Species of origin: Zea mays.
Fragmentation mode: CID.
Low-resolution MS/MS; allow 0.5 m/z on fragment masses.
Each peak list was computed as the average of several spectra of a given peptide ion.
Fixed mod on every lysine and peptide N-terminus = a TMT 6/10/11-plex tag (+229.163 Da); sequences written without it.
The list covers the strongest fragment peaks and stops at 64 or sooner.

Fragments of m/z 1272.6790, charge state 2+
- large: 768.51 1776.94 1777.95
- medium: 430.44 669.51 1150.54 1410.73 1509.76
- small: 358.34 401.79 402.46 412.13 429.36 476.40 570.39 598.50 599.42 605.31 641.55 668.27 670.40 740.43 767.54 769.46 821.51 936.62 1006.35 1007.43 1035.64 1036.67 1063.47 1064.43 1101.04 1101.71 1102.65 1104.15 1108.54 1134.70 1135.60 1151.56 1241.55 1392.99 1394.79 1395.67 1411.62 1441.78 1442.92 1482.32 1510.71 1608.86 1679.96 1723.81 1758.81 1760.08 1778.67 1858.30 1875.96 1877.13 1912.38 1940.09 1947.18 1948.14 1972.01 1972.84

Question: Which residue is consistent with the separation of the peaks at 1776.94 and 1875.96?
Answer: Difference 99.02, in line with valine (V) (residue mass 99.07).

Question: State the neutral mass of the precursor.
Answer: 2543.343 Da [(m/z − 1.00728) × 2].

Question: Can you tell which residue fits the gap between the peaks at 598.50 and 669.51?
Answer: The interval measures 71.01 and matches alanine (A), residue mass 71.04.

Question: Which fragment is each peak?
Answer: 1776.94 -> y17 | 1777.95 -> y17+i | 768.51 -> b6 | 669.51 -> b5 | 430.44 -> b2 | 1410.73 -> y13 | 1150.54 -> y11 | 1509.76 -> y14 | 598.50 -> b4 | 1875.96 -> y18 | 1877.13 -> y18+i | 769.46 -> b6+i | 1510.71 -> y14+i | 641.55 -> a5 | 1063.47 -> y10 | 1134.70 -> b10 | 1035.64 -> b9 | 670.40 -> b5+i | 1608.86 -> y15 | 1411.62 -> y13+i | 1151.56 -> y11+i | 605.31 -> y5 | 740.43 -> a6 | 1006.35 -> y9 | 1394.79 -> b12 | 1395.67 -> b12+i | 821.51 -> y7 | 1758.81 -> y17-18 | 1679.96 -> y16 | 1007.43 -> y9+i | 936.62 -> b8 | 1135.60 -> b10+i | 599.42 -> b4+i | 1064.43 -> y10+i | 1036.67 -> b9+i | 1940.09 -> b18

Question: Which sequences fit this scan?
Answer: TVPAAVPAVVFLSGGQSEEEATR
Conf.: confident

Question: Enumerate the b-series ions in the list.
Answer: b2, b4, b5, b6, b8, b9, b10, b12 and b18.